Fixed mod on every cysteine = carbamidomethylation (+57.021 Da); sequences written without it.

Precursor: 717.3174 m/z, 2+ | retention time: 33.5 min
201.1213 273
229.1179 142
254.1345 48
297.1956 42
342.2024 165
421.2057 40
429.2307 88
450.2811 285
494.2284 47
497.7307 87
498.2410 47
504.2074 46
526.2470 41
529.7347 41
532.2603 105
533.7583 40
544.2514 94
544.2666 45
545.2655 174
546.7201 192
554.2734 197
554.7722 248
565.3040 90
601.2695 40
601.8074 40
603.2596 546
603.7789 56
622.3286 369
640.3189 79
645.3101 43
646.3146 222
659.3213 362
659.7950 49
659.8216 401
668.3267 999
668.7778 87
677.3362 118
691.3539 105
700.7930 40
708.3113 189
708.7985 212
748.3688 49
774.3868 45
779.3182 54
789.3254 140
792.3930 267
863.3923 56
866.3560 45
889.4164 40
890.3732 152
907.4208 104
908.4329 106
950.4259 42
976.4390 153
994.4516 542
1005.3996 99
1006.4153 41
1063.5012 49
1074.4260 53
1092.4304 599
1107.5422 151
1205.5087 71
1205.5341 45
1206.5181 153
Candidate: DIISDTS[Phospho]GDFRK (confidence 99%)
Mods: phosphorylation on S7
Elemental formula: C57H93N16O25P
Calculated mass: 1432.6235 Da
Intensity explained: 68%
Cleavages seen: 9 of 11
Order not fixed by the main ion series: F10-K12
Assigned peaks:
201.1213 273 a(2)+
229.1179 142 b(2)+
254.1345 48 n/a
297.1956 42 n/a
342.2024 165 b(3)+
421.2057 40 n/a
429.2307 88 b(4)+
450.2811 285 y(3)+
494.2284 47 n/a
497.7307 87 y(9)-H3PO4++
498.2410 47 n/a
504.2074 46 n/a
526.2470 41 b(5)-H2O+
529.7347 41 n/a
532.2603 105 n/a
533.7583 40 n/a
544.2514 94 n/a
544.2666 45 b(5)+
545.2655 174 n/a
546.7201 192 y(9)++
554.2734 197 y(10)-H3PO4++
554.7722 248 y(10)-H3PO4++ iso1
565.3040 90 y(4)+
601.2695 40 n/a
601.8074 40 n/a
603.2596 546 y(10)++
603.7789 56 n/a
622.3286 369 y(5)+
640.3189 79 n/a
645.3101 43 b(6)+
646.3146 222 n/a
659.3213 362 n/a
659.7950 49 y(11)++
659.8216 401 n/a
668.3267 999 precursor-H3PO4++
668.7778 87 n/a
677.3362 118 n/a
691.3539 105 y(6)-H3PO4+
700.7930 40 n/a
708.3113 189 precursor-H2O++
708.7985 212 precursor-NH3++
748.3688 49 n/a
774.3868 45 n/a
779.3182 54 n/a
789.3254 140 y(6)+
792.3930 267 y(7)-H3PO4+
863.3923 56 n/a
866.3560 45 n/a
889.4164 40 n/a
890.3732 152 y(7)+
907.4208 104 y(8)-H3PO4+
908.4329 106 n/a
950.4259 42 n/a
976.4390 153 n/a
994.4516 542 y(9)-H3PO4+
1005.3996 99 y(8)+
1006.4153 41 n/a
1063.5012 49 n/a
1074.4260 53 y(9)-H2O+
1092.4304 599 y(9)+
1107.5422 151 y(10)-H3PO4+
1205.5087 71 y(10)+
1205.5341 45 n/a
1206.5181 153 n/a

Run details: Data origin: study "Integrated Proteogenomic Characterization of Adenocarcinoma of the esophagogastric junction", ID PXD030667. Sample: Homo sapiens. For digestion, trypsin was used. Note that the instrument was autoflex.